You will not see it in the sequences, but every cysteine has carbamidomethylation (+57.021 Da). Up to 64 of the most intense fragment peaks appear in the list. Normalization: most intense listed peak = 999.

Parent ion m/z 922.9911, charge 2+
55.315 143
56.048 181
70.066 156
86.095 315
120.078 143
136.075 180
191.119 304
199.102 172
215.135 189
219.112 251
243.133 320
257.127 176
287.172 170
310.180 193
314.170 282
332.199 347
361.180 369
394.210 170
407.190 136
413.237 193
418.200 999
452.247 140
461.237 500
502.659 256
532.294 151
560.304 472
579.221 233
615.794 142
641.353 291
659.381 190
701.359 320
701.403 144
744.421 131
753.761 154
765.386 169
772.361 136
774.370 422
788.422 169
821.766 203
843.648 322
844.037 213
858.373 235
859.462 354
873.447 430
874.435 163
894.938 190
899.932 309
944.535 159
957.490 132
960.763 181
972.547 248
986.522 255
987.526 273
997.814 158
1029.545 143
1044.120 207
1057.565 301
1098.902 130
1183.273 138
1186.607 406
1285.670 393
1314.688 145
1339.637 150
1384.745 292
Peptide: FALEVVEAIVNEIGADR
P(correct): 99%
Modified residues: none; Formula: C82H133N21O27; Cleavages seen: 12 of 16; Observed mass: 1843.968 Da; Residues the ladder does not order: F1-A2, N11-E12, A15-R17
Fragment matches:
55.315 143 n/a
56.048 181 n/a
70.066 156 n/a
86.095 315 immonium L/I
120.078 143 immonium F
136.075 180 n/a
191.119 304 a2
199.102 172 n/a
215.135 189 n/a
219.112 251 b2
243.133 320 LE internal
257.127 176 n/a
287.172 170 n/a
310.180 193 n/a
314.170 282 ALE internal
332.199 347 b3
361.180 369 y3
394.210 170 n/a
407.190 136 n/a
413.237 193 ALEV internal
418.200 999 y4
452.247 140 n/a
461.237 500 b4
502.659 256 n/a
532.294 151 n/a
560.304 472 b5
579.221 233 n/a
615.794 142 n/a
641.353 291 b6-H2O
659.381 190 b6
701.359 320 n/a
701.403 144 n/a
744.421 131 n/a
753.761 154 n/a
765.386 169 n/a
772.361 136 n/a
774.370 422 y7
788.422 169 b7
821.766 203 n/a
843.648 322 n/a
844.037 213 n/a
858.373 235 n/a
859.462 354 b8
873.447 430 y8
874.435 163 n/a
894.938 190 n/a
899.932 309 n/a
944.535 159 n/a
957.490 132 n/a
960.763 181 n/a
972.547 248 b9
986.522 255 y9
987.526 273 y9 13C
997.814 158 n/a
1029.545 143 n/a
1044.120 207 n/a
1057.565 301 y10
1098.902 130 n/a
1183.273 138 n/a
1186.607 406 y11
1285.670 393 y12
1314.688 145 b12
1339.637 150 n/a
1384.745 292 y13

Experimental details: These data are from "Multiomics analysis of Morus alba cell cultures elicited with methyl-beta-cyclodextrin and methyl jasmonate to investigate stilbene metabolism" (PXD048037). In terms of species, the sample is from Morus alba. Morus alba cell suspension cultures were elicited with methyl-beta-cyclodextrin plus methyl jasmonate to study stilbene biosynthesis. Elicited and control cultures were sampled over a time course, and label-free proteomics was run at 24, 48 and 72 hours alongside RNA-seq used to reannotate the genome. Recorded for this sample: material: suspension culture cells; extract: total protein, phenol extraction, tryptic digest. The digest was prepared with trypsin. Spectra were recorded on 6550 iFunnel Q-TOF LC/MS using CID fragmentation.